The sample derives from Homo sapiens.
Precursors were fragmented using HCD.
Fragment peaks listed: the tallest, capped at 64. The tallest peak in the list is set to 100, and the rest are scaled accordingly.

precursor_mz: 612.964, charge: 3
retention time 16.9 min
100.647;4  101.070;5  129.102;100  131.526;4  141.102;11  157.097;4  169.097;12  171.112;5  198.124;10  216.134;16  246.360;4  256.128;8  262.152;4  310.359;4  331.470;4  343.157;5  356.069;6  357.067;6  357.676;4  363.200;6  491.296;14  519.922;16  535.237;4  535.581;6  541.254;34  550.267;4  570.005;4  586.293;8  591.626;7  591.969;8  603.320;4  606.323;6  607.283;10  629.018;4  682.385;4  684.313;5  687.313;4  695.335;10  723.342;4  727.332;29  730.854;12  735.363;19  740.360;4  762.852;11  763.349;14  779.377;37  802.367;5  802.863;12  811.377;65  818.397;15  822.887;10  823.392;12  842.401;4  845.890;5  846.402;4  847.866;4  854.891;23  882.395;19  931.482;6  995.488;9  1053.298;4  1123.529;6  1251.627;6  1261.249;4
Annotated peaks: y2+ +SR at 262.152; y3+ +T at 363.200; y4+ +K at 491.296; y5+ +D at 606.323; y6+ +E at 735.363; y7+ +M(ox) at 882.395; y8+ +L at 995.488; y9+ +Q at 1123.529; y12++ +SDQ at 727.332; y13++ +A at 762.852; y14++ +P at 811.377; y14+++ at 541.254; y15++ +S at 854.891; b2+ +KS at 216.134; b3++ +P at 157.097; b6+ +ASD at 586.293; b7++ +Q at 357.676; b8+ +Q at 842.401; y7-CH4SO+ at 818.397; y8-CH4SO+ at 931.482; y12-CH4SO++ at 695.335; y13-CH4SO++ at 730.854; y14-H2O++ at 802.367; y14-NH3++ at 802.863; y15-H2O++ at 845.890; b2-H2O+ at 198.124; b14-H2O++ at 779.377; b15-H2O++ at 822.887; precursor-NH3+++ at 607.283; internal PA-CO at 141.102; internal PA at 169.097; internal SPA at 256.128; Imm-Q at 101.070; y13++ iso1 at 763.349; b15-H2O++ iso1 at 823.392
Matches: {"KSPASDQQLM(ox)EDKTSR": "very strong"}
Calculated mass: 1835.8683 Da | Explained intensity: 66% | Bonds covered: 13 of 15 | Protein match: All-trans-retinol dehydrogenase [NAD(+)] ADH4 (ADH4, P08319) | Taxon: Homo sapiens | Residues whose order the peaks leave open: S5-D6, S15-R16